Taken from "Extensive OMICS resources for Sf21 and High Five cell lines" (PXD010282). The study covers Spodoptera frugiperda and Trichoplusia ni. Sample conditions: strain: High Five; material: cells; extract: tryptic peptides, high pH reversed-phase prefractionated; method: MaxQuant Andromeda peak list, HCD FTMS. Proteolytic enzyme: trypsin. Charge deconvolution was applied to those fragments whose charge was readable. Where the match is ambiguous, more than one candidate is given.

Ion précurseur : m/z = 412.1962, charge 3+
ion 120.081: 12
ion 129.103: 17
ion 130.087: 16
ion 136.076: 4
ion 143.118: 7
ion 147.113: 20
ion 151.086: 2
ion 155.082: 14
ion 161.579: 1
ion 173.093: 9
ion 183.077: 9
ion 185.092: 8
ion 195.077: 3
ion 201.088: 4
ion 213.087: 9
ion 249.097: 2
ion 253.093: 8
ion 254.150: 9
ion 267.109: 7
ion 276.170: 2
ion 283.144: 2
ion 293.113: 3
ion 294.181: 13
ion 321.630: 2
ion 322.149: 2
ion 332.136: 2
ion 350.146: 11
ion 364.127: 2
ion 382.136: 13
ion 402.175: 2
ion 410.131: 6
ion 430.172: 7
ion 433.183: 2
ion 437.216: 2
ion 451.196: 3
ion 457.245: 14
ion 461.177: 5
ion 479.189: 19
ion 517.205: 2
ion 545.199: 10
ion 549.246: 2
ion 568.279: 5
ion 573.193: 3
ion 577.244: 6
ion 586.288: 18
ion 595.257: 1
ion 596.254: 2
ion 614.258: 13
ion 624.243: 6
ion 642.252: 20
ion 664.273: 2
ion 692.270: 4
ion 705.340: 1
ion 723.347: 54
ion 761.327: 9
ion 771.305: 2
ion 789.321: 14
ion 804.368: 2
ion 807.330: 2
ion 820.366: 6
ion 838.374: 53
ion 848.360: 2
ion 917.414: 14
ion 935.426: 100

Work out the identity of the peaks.
120.081 [imm. F], 129.103 [y(1)-H2O], 130.087 [y(1)-NH3], 136.076 [imm. Y], 147.113 [y(1)], 173.093 [a(2)], 183.077 [b(2)-H2O], 185.092 [internal PD-CO], 201.088 [b(2)], 213.087 [internal PD], 249.097 [internal HE-H2O], 253.093 [internal DH], 267.109 [internal HE], 276.170 [y(2)-H2O], 293.113 [internal EY], 294.181 [y(2)], 350.146 [internal PDH], 364.127 [internal DHE-H2O], 382.136 [internal DHE], 430.172 [internal HEY], 457.245 [y(3)], 479.189 [internal PDHE], 545.199 [internal DHEY], 568.279 [y(4)-H2O], 577.244 [internal HEYF], 586.288 [y(4)], 642.252 [internal PDHEY], 705.340 [y(5)-H2O], 723.347 [y(5)], 789.321 [internal PDHEYF], 820.366 [y(6)-H2O], 838.374 [y(6)], 917.414 [y(7)-H2O], 935.426 [y(7)]

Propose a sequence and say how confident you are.
EAVPDHEYFK
ID confidence: 0.99

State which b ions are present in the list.
b2.

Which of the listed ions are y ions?
y1, y2, y3, y4, y5, y6 and y7.